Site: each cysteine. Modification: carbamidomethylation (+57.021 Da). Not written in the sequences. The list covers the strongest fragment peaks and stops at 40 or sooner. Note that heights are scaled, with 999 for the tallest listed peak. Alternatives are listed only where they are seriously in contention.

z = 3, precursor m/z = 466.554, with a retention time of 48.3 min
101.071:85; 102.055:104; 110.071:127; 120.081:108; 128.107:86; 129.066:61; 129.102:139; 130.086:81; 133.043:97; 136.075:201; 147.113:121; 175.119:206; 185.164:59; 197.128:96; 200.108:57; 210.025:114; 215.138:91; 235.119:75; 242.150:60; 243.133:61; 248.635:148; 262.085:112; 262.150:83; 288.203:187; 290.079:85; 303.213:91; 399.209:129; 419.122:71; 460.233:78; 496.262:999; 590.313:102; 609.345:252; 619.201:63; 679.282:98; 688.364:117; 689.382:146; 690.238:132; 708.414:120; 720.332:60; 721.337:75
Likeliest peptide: CEEEAAVLPHSR
Match probability: 99%
Modified residues: only the fixed ones | Matched intensity: 56% | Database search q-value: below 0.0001 | From protein: LIM and calponin homology domains-containing protein 1 (Limch1, Q3UH68) | Protein's organism: Mus musculus | Order not fixed by the main ion series: C1-E2, E4-A5
Ion assignments:
y1: 175.119
y2: 262.150
y3: 399.209
y3(2+): 200.108
y4: 496.262
y4(2+): 248.635
y5: 609.345
y6: 708.414
b2: 290.079
b3: 419.122
b5: 619.201
b6: 690.238
a1: 133.043
a2: 262.085
int. PH: 235.119
int. AAV: 242.150
immonium E: 102.055
immonium H: 110.071

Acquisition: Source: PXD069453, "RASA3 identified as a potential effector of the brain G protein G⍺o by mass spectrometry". The analysed material came from Mus musculus. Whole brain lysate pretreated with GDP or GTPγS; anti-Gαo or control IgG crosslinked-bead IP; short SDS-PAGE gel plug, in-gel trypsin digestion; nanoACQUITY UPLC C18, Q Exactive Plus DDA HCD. Recorded for this sample: material: whole brain lysate immunoprecipitate; treatment: control IgG IP; extract: gel plug in-gel tryptic digest. The peptides come from proteins digested with trypsin. Instrument | Q Exactive Plus.